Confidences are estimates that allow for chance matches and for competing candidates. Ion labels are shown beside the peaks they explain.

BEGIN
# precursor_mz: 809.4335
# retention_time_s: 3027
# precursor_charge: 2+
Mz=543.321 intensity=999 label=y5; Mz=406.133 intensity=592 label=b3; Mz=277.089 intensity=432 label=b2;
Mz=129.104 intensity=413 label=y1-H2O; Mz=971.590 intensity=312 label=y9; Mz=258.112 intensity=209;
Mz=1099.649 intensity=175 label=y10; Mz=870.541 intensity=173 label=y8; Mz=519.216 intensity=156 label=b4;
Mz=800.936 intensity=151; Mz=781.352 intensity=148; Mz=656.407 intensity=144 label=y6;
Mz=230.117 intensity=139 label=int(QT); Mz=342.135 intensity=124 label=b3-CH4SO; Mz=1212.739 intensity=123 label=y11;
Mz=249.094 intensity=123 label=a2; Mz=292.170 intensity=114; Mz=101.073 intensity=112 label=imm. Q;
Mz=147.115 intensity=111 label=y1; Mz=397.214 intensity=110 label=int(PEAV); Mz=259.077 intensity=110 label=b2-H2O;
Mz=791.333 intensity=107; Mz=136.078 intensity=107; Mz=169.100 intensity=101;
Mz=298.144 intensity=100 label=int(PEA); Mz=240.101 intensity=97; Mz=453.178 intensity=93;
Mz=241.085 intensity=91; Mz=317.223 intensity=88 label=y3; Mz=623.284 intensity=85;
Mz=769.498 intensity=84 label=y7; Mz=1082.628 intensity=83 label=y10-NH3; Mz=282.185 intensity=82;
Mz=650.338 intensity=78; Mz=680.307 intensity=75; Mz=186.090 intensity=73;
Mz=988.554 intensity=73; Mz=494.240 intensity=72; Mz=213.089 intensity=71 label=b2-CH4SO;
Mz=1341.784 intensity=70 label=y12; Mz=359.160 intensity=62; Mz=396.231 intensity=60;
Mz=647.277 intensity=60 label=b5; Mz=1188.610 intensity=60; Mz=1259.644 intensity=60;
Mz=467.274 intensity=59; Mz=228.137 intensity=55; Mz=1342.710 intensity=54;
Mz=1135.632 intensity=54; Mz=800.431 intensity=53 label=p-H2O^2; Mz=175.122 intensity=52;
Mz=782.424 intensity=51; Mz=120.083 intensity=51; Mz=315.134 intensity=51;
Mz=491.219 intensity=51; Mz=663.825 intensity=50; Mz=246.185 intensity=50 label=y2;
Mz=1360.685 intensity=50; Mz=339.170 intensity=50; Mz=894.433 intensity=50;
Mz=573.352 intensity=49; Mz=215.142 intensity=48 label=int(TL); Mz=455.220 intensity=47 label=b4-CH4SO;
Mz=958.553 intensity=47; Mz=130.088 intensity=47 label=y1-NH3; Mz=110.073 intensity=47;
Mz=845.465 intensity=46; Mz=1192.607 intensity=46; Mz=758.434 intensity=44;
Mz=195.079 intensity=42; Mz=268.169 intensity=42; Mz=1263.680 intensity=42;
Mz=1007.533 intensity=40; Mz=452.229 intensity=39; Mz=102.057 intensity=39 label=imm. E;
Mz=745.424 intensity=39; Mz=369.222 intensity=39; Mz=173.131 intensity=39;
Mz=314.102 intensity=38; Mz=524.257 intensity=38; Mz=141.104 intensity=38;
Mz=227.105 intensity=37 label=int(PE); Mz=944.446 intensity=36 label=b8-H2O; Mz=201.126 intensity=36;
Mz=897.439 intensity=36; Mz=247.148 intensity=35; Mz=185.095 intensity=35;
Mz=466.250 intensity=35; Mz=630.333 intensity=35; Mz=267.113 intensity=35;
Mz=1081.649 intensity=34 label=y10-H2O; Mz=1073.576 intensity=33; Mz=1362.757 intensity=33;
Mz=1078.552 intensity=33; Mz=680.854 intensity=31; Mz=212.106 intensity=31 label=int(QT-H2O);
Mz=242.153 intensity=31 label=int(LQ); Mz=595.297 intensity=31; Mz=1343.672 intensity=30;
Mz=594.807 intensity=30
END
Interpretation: M(+15.99)EELQTTLIPEAVK [99%]
Mods: oxidation on M1 | Molecular formula: C70H120N16O25S | Calculated mass: 1616.8331 Da | Backbone bonds with an ion: 11 of 13 | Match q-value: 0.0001 | From protein: Toxic anion resistance protein (RAK27_16020, A0AAW9JZT9) | Species: Carnobacterium maltaromaticum
Probable co-eluting peptide: ANELNALSTAEMVEK [z=2] - 186.090 b2, 315.134 b3, 894.433 y8, 1078.552 y10, 1192.607 y11

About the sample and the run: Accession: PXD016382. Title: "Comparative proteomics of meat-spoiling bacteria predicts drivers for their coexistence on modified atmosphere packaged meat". Sample conditions: material: bacterial cells; medium: meat simulation medium; time: exponential growth phase. Cleaved with trypsin. Data were collected with HCD fragmentation on Q Exactive HF-X.